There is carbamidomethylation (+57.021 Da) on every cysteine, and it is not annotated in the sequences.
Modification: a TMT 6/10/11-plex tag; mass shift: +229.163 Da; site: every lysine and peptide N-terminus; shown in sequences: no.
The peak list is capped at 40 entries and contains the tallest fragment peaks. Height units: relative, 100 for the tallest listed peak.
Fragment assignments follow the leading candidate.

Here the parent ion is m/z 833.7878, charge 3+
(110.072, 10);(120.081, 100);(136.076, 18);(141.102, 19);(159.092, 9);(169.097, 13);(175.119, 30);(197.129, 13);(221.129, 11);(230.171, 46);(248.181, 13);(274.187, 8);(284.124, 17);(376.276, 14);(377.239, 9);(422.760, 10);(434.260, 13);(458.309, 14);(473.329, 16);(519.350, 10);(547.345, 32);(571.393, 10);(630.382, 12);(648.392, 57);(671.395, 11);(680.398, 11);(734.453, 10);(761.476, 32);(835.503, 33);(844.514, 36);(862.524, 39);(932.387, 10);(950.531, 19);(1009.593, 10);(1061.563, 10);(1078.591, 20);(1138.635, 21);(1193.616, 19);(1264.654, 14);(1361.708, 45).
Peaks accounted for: 175.12 = y1, 274.19 = y2, 458.31 = y4, 571.39 = y5, 734.45 = y6, 835.50 = y7, 950.53 = y8, 1078.59 = y9, 1193.62 = y10, 1264.65 = y11, 1361.71 = y12, 377.24 = b1, 434.26 = b2, 547.35 = b3, 648.39 = b4, 761.48 = b5, 862.52 = b6, 1009.59 = b7, 1138.64 = b8, 1061.56 = y9-NH3, 630.38 = b4-H2O, 844.51 = b6-H2O, 519.35 = a3, 141.10 = int(PA-CO), 169.10 = int(PA), 284.12 = int(PAD), 120.08 = immonium F, 136.08 = immonium Y, 230.17 = cleaved tag
Leading candidate: FGLTLTFEPADQDTYLAIVR
Confidence in the match: firm
Monoisotopic mass: 2498.3260 Da; Precursor error: +6.2 ppm; Matched intensity: 85%; Backbone bonds with an ion: 18 of 19; Precursor neutral mass: 2498.342 Da

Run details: The sample material stems from Synechococcus elongatus PCC 7942 = FACHB-805. Acetone precipitation, TFE-assisted reduction/alkylation, trypsin/LysC digestion, C18 StageTip cleanup, TMT labelling and pooling; nanoLC C18 125-min gradient on Q Exactive HF-X, top-15 HCD DDA. The sample: strain: PCC 7942; method: TMT labelling, nanoLC-MS/MS Q Exactive HF-X, HCD DDA; mixed conditions: uninduced, 2 h induced, 4 h induced degron system (3 replicates each). Digestion protease: trypsin.